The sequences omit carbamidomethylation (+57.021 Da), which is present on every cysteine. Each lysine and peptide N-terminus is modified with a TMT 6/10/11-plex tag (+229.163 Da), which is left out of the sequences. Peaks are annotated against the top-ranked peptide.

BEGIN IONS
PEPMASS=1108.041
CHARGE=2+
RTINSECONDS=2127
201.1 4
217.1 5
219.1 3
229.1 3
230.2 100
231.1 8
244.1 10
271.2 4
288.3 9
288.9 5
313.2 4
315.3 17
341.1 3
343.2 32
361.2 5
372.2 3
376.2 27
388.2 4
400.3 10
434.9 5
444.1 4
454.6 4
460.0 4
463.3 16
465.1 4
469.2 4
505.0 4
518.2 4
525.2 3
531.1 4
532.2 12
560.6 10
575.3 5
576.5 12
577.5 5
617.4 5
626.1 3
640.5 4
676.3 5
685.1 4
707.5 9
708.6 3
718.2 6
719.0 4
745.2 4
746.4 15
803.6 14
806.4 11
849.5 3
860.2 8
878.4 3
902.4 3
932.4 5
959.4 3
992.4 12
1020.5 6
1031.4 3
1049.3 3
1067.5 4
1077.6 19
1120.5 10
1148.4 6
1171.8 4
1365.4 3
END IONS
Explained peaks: [(376.2, "y1"), (463.3, "y2"), (576.5, "y3"), (707.5, "y4"), (806.4, "y5"), (1067.5, "y7"), (343.2, "b1"), (400.3, "b2"), (560.6, "b3"), (617.4, "b4"), (746.4, "b5"), (803.6, "b6"), (860.2, "b7"), (1020.5, "b8"), (1077.6, "b9"), (1148.4, "b10"), (315.3, "a1"), (372.2, "a2"), (532.2, "a3"), (1120.5, "a10 or y8-H2O"), (577.5, "y3+i"), (708.6, "y4+i")]
Shortlist:
* LGCGEGGCGACTVMISK (confidence 99%)
Formula: C84[13C]8H157N23[15N]2O29S4; Calculated monoisotopic mass: 2214.0671 Da; Matched intensity: 47%

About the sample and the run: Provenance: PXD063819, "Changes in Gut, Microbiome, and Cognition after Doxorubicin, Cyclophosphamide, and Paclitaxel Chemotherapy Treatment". Sample origin: Mus musculus. The proteins had been digested by trypsin. Measured on Orbitrap Eclipse. Fragment m/z values are accurate only to about 0.5.